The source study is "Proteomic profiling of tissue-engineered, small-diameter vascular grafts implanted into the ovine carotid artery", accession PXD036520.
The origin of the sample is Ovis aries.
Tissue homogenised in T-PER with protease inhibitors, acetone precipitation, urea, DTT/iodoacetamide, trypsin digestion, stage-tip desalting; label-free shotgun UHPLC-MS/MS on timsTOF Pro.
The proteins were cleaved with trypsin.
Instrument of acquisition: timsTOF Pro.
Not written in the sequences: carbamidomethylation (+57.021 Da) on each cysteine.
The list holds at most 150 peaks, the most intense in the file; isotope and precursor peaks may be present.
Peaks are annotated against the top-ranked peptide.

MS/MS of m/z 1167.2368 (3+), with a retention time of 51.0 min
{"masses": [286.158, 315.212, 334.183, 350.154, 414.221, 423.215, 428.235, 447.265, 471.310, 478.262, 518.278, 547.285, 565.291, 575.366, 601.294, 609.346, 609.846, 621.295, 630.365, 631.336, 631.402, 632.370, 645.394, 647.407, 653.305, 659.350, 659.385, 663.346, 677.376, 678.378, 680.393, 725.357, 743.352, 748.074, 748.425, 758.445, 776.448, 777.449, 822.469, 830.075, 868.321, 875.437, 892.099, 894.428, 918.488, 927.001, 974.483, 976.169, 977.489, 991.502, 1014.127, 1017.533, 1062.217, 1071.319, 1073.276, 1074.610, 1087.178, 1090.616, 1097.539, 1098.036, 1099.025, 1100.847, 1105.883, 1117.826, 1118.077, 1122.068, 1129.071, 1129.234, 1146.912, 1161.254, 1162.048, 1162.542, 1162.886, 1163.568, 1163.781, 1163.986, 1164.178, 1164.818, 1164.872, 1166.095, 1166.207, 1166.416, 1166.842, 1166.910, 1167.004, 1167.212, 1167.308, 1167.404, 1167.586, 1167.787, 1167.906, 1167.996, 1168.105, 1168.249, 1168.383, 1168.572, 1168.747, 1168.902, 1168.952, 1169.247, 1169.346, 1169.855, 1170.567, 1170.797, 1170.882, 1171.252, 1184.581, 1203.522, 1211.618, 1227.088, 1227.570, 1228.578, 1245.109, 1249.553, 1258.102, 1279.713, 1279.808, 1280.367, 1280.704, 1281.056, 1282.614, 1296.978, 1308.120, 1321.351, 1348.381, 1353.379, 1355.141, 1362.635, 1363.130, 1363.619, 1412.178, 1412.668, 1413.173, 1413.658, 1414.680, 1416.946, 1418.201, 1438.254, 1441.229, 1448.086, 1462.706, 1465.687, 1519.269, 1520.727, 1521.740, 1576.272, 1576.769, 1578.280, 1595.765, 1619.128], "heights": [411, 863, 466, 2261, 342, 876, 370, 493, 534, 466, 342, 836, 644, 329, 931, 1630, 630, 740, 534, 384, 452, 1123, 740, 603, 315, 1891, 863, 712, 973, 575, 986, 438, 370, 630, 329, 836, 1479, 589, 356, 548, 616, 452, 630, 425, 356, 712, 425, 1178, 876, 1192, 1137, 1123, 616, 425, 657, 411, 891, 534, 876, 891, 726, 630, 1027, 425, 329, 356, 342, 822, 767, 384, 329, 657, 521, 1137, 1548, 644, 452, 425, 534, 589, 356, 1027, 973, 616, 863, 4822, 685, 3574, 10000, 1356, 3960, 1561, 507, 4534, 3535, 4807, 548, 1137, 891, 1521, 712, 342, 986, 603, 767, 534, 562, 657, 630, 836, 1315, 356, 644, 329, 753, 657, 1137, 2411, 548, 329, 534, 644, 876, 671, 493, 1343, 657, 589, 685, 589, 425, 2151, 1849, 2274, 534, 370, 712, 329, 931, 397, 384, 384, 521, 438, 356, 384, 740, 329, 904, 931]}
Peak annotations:
| m/z | ion |
|---|---|
| 350.15 | b3 |
| 478.26 | y4 |
| 609.35 | y10++ |
| 609.85 | y10++ iso1 |
| 659.35 | b6-H2O |
| 677.38 | b6 |
| 678.38 | b6 iso1 |
| 758.45 | b7-H2O |
| 776.45 | b7 |
| 777.45 | b7 iso1 |
| 974.48 | y16++ |
| 1161.25 | p-H2O+++ |
| 1282.61 | y21++ |
| 1362.64 | y22++ |
| 1363.13 | y22++ iso1 |
| 1412.18 | y23++ |
Peptide call: MAFLTIVCLEEMNDMEQNLKPCLQIYAPK
Confidence in the match: fairly confident
Modifications: only the fixed ones | Calculated mass: 3498.6729 Da | Mass error: +4.5 ppm | Cleavages seen: 7 of 28 | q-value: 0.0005 | Neutral mass: 3498.689 Da | Order not shown by the fragments: M1-F3, L4-I6, L9-N13, D14-L19, K20-I25, Y26-K29